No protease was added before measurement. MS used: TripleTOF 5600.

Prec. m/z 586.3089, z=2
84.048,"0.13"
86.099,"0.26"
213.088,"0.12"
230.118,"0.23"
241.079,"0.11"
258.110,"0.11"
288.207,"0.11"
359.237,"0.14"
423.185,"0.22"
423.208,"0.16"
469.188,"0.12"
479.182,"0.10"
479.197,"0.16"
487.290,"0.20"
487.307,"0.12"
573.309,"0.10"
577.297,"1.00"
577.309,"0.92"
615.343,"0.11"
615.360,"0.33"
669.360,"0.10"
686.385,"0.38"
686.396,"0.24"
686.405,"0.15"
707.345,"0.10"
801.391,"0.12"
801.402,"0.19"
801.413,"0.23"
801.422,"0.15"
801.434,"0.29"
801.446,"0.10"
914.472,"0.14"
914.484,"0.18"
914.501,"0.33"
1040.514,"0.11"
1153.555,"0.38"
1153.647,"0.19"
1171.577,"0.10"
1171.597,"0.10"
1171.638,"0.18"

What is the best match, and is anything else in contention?
* QELDAQQARL: high

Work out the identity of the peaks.
288.207 = y2, 359.237 = y3, 487.307 = y4, 615.360 = y5, 686.396 = y6, 801.422 = y7, 914.501 = y8, 258.110 = b2, 1040.514 = b9, 669.360 = y6-NH3, 241.079 = b2-NH3, 469.188 = b4-NH3, 230.118 = a2, 577.297 = p-H2O^2, 86.099 = immonium L/I